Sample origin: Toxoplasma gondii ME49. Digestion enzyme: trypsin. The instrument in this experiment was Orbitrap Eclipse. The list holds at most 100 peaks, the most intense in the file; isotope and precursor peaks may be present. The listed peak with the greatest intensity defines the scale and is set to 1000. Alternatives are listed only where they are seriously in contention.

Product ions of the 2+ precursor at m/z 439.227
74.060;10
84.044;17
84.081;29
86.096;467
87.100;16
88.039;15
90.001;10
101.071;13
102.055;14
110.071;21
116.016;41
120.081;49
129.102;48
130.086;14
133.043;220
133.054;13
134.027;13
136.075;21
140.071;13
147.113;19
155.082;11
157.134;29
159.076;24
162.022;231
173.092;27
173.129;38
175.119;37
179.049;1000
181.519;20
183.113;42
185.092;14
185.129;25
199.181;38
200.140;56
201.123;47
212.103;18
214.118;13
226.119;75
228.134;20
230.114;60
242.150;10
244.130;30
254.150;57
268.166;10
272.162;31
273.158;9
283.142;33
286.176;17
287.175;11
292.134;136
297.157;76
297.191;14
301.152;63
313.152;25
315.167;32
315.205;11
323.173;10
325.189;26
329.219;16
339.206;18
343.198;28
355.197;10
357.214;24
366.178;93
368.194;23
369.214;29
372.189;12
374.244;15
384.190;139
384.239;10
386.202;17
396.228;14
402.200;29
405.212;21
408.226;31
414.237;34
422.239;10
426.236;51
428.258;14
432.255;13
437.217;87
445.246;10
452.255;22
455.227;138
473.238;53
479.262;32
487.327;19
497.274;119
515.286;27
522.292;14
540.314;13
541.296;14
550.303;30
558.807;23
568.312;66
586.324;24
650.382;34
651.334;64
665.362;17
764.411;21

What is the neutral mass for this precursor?
876.439 Da, the result of (m/z minus 1.00728) times 2.

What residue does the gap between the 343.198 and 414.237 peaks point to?
Difference 71.039, in line with alanine (A) (residue mass 71.037).

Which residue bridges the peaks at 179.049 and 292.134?
The residue matching the gap of 113.085 is leucine or isoleucine (L/I), residue mass 113.084.

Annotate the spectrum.
179.05 (y1 +C[Carbamidomethyl]), 292.13 (y2 +I), 201.12 (b2 +IS), 272.16 (b3 +A), 343.20 (b4 +A), 414.24 (b5 +A), 515.29 (b6 +T), 586.32 (b7 +A), 183.11 (b2-H2O), 254.15 (b3-H2O), 325.19 (b4-H2O), 396.23 (b5-H2O), 497.27 (b6-H2O), 568.31 (b7-H2O), 173.13 (a2), 315.21 (a4), 155.08 (int(AT-H2O)), 157.13 (int(AI-CO)), 159.08 (int(SA)), 173.09 (int(AT)), 185.13 (int(AI)), 212.10 (int(SAA-H2O)), 214.12 (int(AAA)), 226.12 (int(AAT-H2O)), 230.11 (int(SAA)), 244.13 (int(AAT)), 268.17 (int(TAI-H2O)), 286.18 (int(TAI)), 301.15 (int(SAAA)), 315.17 (int(AAAT)), 357.21 (int(ATAI)), 74.06 (Imm-T), 86.10 (Imm-L/I), 133.04 (Imm-C(cam)), 87.10 (Imm-L/I M+1)

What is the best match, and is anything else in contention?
{"ISAAATAIC[Carbamidomethyl]": 0.99}

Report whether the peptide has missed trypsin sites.
None.